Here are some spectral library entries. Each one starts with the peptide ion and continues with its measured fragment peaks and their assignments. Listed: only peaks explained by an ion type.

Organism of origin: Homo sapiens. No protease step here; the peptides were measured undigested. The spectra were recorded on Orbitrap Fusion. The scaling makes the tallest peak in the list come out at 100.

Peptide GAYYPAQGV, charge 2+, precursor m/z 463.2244
mz 84.044 intensity 13.7 (imm Q-NH3)
mz 101.071 intensity 20.6 (a2)
mz 118.086 intensity 15.3 (y1)
mz 129.066 intensity 5.1 (b2)
mz 136.076 intensity 78.9 (imm Y)
mz 141.102 intensity 7.1 (int. PA-CO)
mz 169.097 intensity 8.3 (int. PA)
mz 175.108 intensity 21.0 (y2)
mz 186.088 intensity 2.9 (int. QG)
mz 200.103 intensity 5.8 (int. AQ)
mz 285.156 intensity 8.3 (y3-H2O)
mz 286.140 intensity 4.7 (y3-NH3)
mz 292.130 intensity 40.2 (b3)
mz 297.156 intensity 19.9 (int. PAQ)
mz 303.166 intensity 7.1 (y3)
mz 354.177 intensity 4.2 (int. PAQG)
mz 374.204 intensity 2.8 (y4)
mz 427.198 intensity 20.7 (a4)
mz 454.229 intensity 9.0 (y5-NH3)
mz 455.193 intensity 21.1 (b4)
mz 460.219 intensity 3.3 (int. YPAQ)
mz 471.257 intensity 100.0 (y5)
mz 552.246 intensity 3.7 (b5)
mz 623.283 intensity 6.1 (b6)
mz 634.321 intensity 10.4 (y6)
mz 723.346 intensity 2.3 (a7)
mz 751.341 intensity 16.0 (b7)
mz 797.383 intensity 2.8 (y7)
mz 808.361 intensity 9.3 (b8)
Estimated probability: 0.99

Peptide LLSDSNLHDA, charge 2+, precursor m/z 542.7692
mz 86.097 intensity 27.3 (imm L/I)
mz 110.071 intensity 6.9 (imm H)
mz 199.181 intensity 19.9 (a2)
mz 203.067 intensity 1.6 (int. SD)
mz 227.176 intensity 10.7 (b2)
mz 253.094 intensity 3.1 (int. HD)
mz 342.141 intensity 8.4 (y3)
mz 455.226 intensity 1.5 (y4)
mz 569.270 intensity 1.1 (y5)
mz 656.299 intensity 4.6 (y6)
mz 771.328 intensity 4.6 (y7)
mz 840.349 intensity 2.8 (y8-H2O)
mz 841.337 intensity 1.5 (y8-NH3)
mz 858.360 intensity 55.0 (y8)
mz 971.444 intensity 7.6 (y9)
mz 1084.530 intensity 100.0 (precursor)
Estimated probability: 0.99

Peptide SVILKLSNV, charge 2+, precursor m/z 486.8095
mz 84.081 intensity 14.1 (imm K-NH3)
mz 86.097 intensity 62.9 (imm L/I)
mz 118.086 intensity 5.2 (y1)
mz 159.113 intensity 60.5 (a2)
mz 187.108 intensity 33.3 (b2)
mz 199.181 intensity 3.6 (int. IL-CO)
mz 227.176 intensity 3.8 (int. IL)
mz 242.187 intensity 6.2 (int. LK)
mz 300.192 intensity 10.3 (b3)
mz 355.271 intensity 4.3 (int. ILK)
mz 413.276 intensity 4.0 (b4)
mz 468.355 intensity 6.5 (int. ILKL)
mz 560.340 intensity 19.4 (y5)
mz 673.424 intensity 34.4 (y6)
mz 769.482 intensity 3.7 (y7-NH3)
mz 786.507 intensity 100.0 (y7)
mz 855.528 intensity 3.8 (b8)
Estimated probability: 0.99

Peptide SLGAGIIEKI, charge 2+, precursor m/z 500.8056
mz 84.081 intensity 8.2 (imm K-NH3)
mz 86.096 intensity 57.7 (imm L/I)
mz 102.055 intensity 3.2 (imm E)
mz 132.102 intensity 9.5 (y1)
mz 143.118 intensity 8.8 (int. LG-CO)
mz 171.113 intensity 3.3 (int. LG)
mz 173.128 intensity 65.9 (a2)
mz 199.181 intensity 3.2 (int. II-CO)
mz 201.123 intensity 22.2 (b2)
mz 215.139 intensity 6.2 (int. IE-CO)
mz 227.176 intensity 2.5 (int. II)
mz 240.134 intensity 7.0 (b3-H2O)
mz 242.150 intensity 2.9 (int. LGA)
mz 243.134 intensity 4.3 (int. IE)
mz 258.145 intensity 9.8 (b3)
mz 260.197 intensity 11.0 (y2)
mz 299.172 intensity 4.4 (int. LGAG)
mz 371.229 intensity 3.6 (y3-H2O)
mz 389.240 intensity 5.6 (y3)
mz 481.276 intensity 2.4 (b6-H2O)
mz 672.429 intensity 13.0 (y6)
mz 743.464 intensity 4.5 (y7)
mz 782.474 intensity 2.8 (y8-H2O)
mz 800.487 intensity 85.2 (y8)
mz 869.509 intensity 15.3 (b9)
mz 1000.605 intensity 100.0 (precursor)
Estimated probability: 0.99